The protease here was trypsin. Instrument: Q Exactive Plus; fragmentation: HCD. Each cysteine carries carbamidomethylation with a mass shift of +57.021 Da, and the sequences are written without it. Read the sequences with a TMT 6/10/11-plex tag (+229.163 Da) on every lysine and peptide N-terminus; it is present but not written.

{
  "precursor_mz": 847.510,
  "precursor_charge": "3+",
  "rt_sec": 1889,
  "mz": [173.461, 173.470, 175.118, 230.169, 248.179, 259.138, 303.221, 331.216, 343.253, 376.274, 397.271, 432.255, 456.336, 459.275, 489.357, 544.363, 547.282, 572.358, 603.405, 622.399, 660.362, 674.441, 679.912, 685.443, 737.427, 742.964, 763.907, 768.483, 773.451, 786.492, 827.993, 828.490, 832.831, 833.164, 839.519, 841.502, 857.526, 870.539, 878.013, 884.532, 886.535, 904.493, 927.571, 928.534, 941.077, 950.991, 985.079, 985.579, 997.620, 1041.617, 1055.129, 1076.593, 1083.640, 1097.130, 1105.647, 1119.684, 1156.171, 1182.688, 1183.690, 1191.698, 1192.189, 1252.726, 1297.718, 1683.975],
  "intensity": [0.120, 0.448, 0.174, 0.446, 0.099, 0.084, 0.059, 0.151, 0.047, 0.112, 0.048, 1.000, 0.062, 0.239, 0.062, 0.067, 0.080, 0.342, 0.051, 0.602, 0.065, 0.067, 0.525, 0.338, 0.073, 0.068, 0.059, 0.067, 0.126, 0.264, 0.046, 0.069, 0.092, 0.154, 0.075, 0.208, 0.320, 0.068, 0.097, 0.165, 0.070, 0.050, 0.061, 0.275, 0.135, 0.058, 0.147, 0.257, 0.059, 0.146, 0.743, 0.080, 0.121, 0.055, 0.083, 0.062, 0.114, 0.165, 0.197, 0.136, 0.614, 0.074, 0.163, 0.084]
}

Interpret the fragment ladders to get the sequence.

Precursor m/z 847.510, charge 3+, neutral mass 2539.508 Da.

The y ladder begins at 19.018 (water plus a proton) and is read from the C-terminus:
y1 175.118: +156.100 = R
y(n) 432.255: +257.137 = a gap that could be R + T
y(n) 547.282: +115.027 = D
y(n) 660.362: +113.080 = L/I
y(n) 773.451: +113.089 = L/I
y(n) 886.535: +113.084 = L/I
y(n) 1683.975: +797.440 = residues left unassigned
Delta (MH+ - last y): 856.54 = residues left unassigned

Starting from a proton (1.007), the b series reads from the N-terminus:
b1 331.216: +330.209 = T with the terminal +229.16
b2 459.275: +128.059 = Q
b3 572.358: +113.083 = L/I
b4 685.443: +113.085 = L/I
b5 786.492: +101.049 = T
b6 857.526: +71.034 = A
b(n) 1182.688: +325.162 = residues left unassigned
b(n) 1297.718: +115.030 = D

Given the precursor mass, the b ion at 1297.718 and the y ion at 886.535 break bonds that are 357.27 apart: K(+229.16)

Result: TQLLTA<325.162>DKLLLD<257.137>R, incomplete where a mass is shown. L = Leu or Ile.

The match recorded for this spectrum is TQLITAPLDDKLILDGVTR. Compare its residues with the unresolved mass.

325.162: PLD, 325.164 by calculation
257.137: GVT, 257.138 by calculation
Calculated mass 2539.499 Da; observed 2539.508 Da.

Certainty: highly likely, 90%
Peaks accounted for:
175.118,y1
432.255,y4
547.282,y5
660.362,y6
773.451,y7
886.535,y8
622.399,y9++
679.912,y10++
737.427,y11++
1683.975,y13
878.013,y14++
928.534,y15++
985.079,y16++
1041.617,y17++
1105.647,y18++
331.216,b1
459.275,b2
572.358,b3
685.443,b4
786.492,b5
857.526,b6
1182.688,b9
1297.718,b10
827.993,b11++
884.532,b12++
941.077,b13++
997.620,b14++
1055.129,b15++
1083.640,b16++
1183.690,b18++
259.138,y2-NH3
1097.130,y18-NH3++
768.483,b5-H2O
839.519,b6-H2O
303.221,a1
544.363,a3
841.502,parent-H2O+++
230.169,intact tag
828.490,b11++ isotope
985.579,y16++ isotope